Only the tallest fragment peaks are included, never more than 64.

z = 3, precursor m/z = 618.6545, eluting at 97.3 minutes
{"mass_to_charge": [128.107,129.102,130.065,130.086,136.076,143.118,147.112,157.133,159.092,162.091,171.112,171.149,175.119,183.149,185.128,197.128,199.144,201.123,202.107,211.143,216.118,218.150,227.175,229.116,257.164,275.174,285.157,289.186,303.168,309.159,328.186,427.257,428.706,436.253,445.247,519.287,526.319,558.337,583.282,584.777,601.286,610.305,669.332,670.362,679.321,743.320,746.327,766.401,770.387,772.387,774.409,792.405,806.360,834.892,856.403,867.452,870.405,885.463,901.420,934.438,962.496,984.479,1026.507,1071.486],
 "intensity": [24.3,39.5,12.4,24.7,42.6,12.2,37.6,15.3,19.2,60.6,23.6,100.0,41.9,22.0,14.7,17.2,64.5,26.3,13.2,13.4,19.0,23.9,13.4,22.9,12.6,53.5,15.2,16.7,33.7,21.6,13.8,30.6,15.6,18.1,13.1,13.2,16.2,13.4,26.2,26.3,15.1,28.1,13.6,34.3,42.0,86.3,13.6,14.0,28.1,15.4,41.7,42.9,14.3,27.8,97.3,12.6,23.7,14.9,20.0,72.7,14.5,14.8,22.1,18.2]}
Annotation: 147.112 [y1], 218.150 [y2], 289.186 [y3], 436.253 [y4], 583.282 [y5], 743.320 [y6], 856.403 [y7], 428.706 [y7^2], 1026.507 [y9], 199.144 [b2], 427.257 [b4], 526.319 [b5], 885.463 [b10], 129.102 [y1-H2O], 130.086 [y1-NH3], 201.123 [y2-NH3], 519.287 [y5-CH4SO], 679.321 [y6-CH4SO], 792.405 [y7-CH4SO], 867.452 [b10-H2O], 171.149 [a2], 328.186 [int. VLD]
Best hit: VVLDVGSGTGILC[+57.0215]M[+15.9949]FAAK
Estimated probability: 0.99
PTMs: carbamidomethylation on C13 and oxidation on M14; Calculated mass: 1852.9427 Da; Error: -0.6 ppm; Backbone bonds with an ion: 12 of 17; Source protein: Protein arginine N-methyltransferase 1 (Prmt1, Q9JIF0); Species: Mus musculus; Order taken from the database: L3-D4, G6-T9

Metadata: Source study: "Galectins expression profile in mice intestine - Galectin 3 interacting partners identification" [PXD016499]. Species: Mus musculus. Sample conditions: strain: C57BL/6; material: jejunum enterocytes. Digestion: trypsin. Fragmentation by HCD.